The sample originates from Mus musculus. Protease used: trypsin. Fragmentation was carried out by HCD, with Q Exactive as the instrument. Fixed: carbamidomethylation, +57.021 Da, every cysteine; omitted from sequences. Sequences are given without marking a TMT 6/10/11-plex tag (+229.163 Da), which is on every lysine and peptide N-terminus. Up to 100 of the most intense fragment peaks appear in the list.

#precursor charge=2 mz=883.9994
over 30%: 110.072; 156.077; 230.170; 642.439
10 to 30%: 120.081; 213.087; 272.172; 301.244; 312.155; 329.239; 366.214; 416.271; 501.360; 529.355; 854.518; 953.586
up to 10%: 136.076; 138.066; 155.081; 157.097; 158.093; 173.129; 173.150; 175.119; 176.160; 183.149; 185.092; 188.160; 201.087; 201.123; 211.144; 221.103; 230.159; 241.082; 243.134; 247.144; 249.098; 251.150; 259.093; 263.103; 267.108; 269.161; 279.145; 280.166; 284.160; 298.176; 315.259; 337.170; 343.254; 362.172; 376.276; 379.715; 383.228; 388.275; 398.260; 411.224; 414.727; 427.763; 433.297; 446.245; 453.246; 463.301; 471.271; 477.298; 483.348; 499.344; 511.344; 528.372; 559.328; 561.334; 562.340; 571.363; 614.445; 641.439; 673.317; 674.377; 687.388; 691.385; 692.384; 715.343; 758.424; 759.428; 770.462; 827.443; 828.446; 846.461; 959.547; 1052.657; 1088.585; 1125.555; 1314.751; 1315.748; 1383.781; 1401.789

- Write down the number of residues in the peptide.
  Residue count: 14.

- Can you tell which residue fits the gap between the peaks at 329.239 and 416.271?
  Gap 87.032: serine (S), residue mass 87.032.

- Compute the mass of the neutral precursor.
  1765.984 Da; that is (m/z − 1.00728) times 2.

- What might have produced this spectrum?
  VSILPDVVFDSPLH
Assignment confidence: 99%

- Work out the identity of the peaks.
    156.077 y1+
  269.161 y2+
  366.214 y3+
  453.246 y4+
  715.343 y6+
  1125.555 y10+
  329.239 b1+
  416.271 b2+
  529.355 b3+
  642.439 b4+
  854.518 b6+
  953.586 b7+
  1052.657 b8+
  1314.751 b10+
  1401.789 b11+
  138.066 y1-H2O+
  251.150 y2-H2O+
  398.260 b2-H2O+
  511.344 b3-H2O+
  1383.781 b11-H2O+
  301.244 a1+
  388.275 a2+
  501.360 a3+
  614.445 a4+
  157.097 internal SP-CO
  173.129 internal SI-CO
  183.149 internal LP-CO
  185.092 internal SP
  201.123 internal SI
  211.144 internal LP
  213.087 internal PD
  247.144 internal VF
  263.103 internal FD
  280.166 internal SPL-H2O
  298.176 internal SPL
  312.155 internal PDV
  362.172 internal VFD
  411.224 internal PDVV
  673.317 internal PDVVFD
  110.072 imm. H
  120.081 imm. F
  230.170 intact tag

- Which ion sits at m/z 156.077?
  Identity of m/z 156.077: y1+ - the last residue (H), charge 1+.

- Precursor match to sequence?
  The calculated m/z equals 883.9981; accordingly, the error equals +1.4 ppm.

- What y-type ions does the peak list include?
  y1, y2, y3, y4, y6 and y10.

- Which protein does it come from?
  Suppressor of fused homolog (Sufu, Q9Z0P7), residues 471 to 484.